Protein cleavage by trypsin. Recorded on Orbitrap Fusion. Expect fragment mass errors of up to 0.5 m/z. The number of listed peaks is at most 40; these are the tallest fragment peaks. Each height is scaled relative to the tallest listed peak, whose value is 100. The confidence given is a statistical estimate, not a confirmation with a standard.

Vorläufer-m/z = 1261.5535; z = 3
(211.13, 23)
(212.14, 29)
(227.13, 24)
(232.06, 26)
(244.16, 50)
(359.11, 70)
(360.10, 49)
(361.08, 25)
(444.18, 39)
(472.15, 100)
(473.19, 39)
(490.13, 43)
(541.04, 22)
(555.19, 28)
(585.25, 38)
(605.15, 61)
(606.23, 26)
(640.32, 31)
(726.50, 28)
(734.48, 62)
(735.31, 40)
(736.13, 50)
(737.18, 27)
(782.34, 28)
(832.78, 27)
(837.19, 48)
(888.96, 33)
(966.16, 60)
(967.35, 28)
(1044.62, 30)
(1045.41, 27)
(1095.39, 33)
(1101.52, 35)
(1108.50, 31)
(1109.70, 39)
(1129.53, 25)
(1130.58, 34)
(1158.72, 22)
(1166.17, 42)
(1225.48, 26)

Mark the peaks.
{"y2": 232.06, "y3": 361.08, "y4": 490.13, "y5": 605.15, "y6": 736.13, "y7": 837.19, "y8": 966.16, "y9": 1095.39, "y18(2+)": 1109.70, "y19(2+)": 1158.72, "b2": 211.13, "b4": 472.15, "b5": 585.25, "b10": 1108.50, "b10(2+)": 555.19, "b13(2+)": 734.48, "b19(2+)": 1101.52, "b20(2+)": 1166.17, "b16-18(2+)": 888.96, "b4 iso1": 473.19, "y5 iso1": 606.23, "y6 iso1": 737.18, "y8 iso1": 967.35}

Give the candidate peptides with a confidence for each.
LPNFLSVVTHPFDPETYEDEIDEEETMDEEGR
Reliability: firm